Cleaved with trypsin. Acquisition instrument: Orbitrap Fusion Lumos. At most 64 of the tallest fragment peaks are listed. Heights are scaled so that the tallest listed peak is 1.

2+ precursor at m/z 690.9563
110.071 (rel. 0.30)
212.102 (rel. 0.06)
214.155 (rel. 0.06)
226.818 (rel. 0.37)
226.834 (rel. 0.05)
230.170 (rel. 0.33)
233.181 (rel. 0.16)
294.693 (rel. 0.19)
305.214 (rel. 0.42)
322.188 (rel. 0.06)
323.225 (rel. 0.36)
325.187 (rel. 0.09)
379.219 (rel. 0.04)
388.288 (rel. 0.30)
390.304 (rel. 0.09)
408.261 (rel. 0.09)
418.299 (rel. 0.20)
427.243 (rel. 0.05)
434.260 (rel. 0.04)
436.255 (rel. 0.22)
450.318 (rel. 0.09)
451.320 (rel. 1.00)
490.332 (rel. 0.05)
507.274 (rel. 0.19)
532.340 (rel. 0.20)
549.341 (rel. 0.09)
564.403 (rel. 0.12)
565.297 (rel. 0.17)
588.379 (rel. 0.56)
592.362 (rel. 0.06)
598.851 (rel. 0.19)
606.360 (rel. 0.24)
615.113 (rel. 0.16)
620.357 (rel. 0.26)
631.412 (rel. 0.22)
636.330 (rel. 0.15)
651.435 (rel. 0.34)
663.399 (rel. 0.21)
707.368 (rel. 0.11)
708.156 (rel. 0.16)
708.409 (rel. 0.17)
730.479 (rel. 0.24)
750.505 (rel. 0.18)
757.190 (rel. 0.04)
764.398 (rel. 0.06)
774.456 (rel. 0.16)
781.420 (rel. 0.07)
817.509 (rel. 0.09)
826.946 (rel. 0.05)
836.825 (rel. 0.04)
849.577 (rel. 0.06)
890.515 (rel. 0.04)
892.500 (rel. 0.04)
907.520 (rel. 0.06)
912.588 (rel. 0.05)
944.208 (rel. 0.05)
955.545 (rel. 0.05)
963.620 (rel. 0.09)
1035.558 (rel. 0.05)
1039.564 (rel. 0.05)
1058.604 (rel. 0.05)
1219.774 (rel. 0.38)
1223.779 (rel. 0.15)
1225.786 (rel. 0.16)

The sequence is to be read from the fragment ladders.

With a charge of 2+, the precursor at m/z 690.9563 amounts to 1379.898 Da as a neutral molecule.

y series, C-terminal end first, starting from the mass of water plus a proton (19.018):
y1 451.320: +432.302 = K(+304.21)
y2 564.403: +113.083 = L/I
y3 651.435: +87.032 = S
y4 750.505: +99.070 = V
y5 849.577: +99.072 = V
y6 963.620: +114.043 = N
From the last y ion to the whole peptide (MH+): 417.29 = L/I with the terminal +304.21

Stepping through the b ions from the N-terminus, beginning from a proton (1.007):
b1 418.299: +417.292 = L/I with the terminal +304.21
b2 532.340: +114.041 = N
b3 631.412: +99.072 = V
b4 730.479: +99.067 = V
b5 817.509: +87.030 = S
Remaining mass between the last b ion and MH+ - H2O: 545.39 = maybe K(+304.21) + L/I; order not shown

Calculated mass 1379.900 Da; matched peptide (tmtpro)-LNVVSLK(tmtpro). These steps cannot tell L from I.

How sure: 99%
Assigned peaks:
305.214 → cleaved tag
390.304 → a1
418.299 → b1
451.320 → y1
532.340 → b2
564.403 → y2
631.412 → b3
651.435 → y3
730.479 → b4
750.505 → y4
817.509 → b5
849.577 → y5
912.588 → b6-18
963.620 → y6